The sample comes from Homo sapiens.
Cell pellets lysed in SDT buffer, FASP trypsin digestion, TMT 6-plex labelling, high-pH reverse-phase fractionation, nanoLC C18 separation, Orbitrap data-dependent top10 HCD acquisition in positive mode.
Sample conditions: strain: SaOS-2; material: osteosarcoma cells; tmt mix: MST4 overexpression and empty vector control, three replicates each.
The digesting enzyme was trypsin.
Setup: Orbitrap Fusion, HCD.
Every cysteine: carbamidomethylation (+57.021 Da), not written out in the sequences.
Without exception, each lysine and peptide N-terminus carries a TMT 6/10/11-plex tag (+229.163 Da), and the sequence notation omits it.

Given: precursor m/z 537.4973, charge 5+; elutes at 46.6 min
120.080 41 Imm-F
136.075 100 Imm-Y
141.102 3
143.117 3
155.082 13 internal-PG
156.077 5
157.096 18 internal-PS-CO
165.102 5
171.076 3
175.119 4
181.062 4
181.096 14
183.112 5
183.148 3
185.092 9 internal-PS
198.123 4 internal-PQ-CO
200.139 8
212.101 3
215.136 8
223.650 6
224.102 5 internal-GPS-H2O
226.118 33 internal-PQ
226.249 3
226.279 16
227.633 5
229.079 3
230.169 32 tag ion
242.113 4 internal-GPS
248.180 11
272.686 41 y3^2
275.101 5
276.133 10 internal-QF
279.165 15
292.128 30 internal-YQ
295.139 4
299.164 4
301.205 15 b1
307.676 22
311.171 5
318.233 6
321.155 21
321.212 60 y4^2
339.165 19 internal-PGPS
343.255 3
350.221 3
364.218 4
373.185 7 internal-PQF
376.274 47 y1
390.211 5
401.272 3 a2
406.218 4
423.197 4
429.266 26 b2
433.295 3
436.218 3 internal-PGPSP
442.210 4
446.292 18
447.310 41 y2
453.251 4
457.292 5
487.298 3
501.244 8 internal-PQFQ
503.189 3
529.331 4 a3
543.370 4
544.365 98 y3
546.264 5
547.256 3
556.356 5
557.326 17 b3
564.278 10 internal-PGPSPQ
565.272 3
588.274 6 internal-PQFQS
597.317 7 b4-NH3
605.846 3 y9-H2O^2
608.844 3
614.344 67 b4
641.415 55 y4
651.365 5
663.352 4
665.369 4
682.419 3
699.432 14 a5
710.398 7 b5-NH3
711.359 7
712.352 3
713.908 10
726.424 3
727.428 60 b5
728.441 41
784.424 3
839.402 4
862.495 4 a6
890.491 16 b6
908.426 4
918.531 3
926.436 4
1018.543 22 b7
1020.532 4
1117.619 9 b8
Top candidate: AQQGLYQVPGPSPQFQSPPAK (confident)
Mods: only the fixed ones; Calculated monoisotopic mass: 2682.4535 Da; Precursor mass error: -1.3 ppm; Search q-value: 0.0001; Taxon: Homo sapiens; Observed mass: 2682.450 Da